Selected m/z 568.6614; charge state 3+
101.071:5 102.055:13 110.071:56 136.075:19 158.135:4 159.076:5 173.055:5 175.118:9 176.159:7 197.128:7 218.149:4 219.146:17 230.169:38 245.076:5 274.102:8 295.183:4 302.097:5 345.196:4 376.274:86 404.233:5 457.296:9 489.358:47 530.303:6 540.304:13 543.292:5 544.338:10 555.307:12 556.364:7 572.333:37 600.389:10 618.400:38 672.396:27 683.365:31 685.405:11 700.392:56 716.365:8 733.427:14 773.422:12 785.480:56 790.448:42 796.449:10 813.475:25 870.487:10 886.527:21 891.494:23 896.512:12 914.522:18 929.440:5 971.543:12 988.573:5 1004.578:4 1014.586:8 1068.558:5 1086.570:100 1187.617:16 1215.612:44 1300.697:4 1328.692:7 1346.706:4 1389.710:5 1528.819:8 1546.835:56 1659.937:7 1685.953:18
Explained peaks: y1 376.274; y2 489.358; y3 618.400; y4 733.427; y5 790.448; y6 891.494; y7 1004.578; b3 572.333; b4 700.392; b5 813.475; b6 914.522; b7 971.543; b8 1086.570; b9 1215.612; b10 1328.692; y3-18 600.389; y5-17 773.422; y10-18 1300.697; b3-17 555.307; b4-17 683.365; b5-17 796.449; b6-18 896.512; b8-18 1068.558; a3 544.338; a4 672.396; a5 785.480; a6 886.527; a9 1187.617; int TG 159.076; int GD 173.055; int DE 245.076; int TGD 274.102; int GDE 302.097; immonium Q 101.071; immonium E 102.055; tag ion 230.169
Possible identities:
1. [TMT6plex]-RGEQLTGDEIK[TMT6plex] (very high)
Modified residues: a TMT 6/10/11-plex tag on the N-terminus and a TMT 6/10/11-plex tag on K11
Backbone bonds with an ion: 8 of 10
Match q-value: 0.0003
Observed mass: 1702.962 Da

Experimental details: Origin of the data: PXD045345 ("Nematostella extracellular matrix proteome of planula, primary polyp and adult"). The biological material was derived from Nematostella vectensis. Experimental condition: material: decellularized mesoglea (extracellular matrix). Digested with trypsin. The experiment used Q Exactive as its mass spectrometer.